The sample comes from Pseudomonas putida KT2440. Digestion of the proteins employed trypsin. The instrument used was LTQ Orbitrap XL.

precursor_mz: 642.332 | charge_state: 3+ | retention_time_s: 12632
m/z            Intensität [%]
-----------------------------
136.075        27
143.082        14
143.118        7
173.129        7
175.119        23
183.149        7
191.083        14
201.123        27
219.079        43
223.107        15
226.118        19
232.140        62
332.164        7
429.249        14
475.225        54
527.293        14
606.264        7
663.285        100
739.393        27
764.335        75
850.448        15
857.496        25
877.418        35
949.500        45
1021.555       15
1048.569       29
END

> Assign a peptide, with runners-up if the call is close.
#1 SYGDKVLSVVLTGMGADGR 90%

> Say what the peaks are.
immonium Y 136.08, internal LS-28 173.13, y1 175.12, internal LS 201.12, a2 223.11, y2 232.14, y5 475.23, y6 606.26, y7 663.29, y8 764.34, y9 877.42, b9 949.50, b10 1048.57

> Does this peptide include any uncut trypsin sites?
1 altogether: after K5.

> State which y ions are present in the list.
y1, y2, y5, y6, y7, y8 and y9.

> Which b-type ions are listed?
b9 and b10.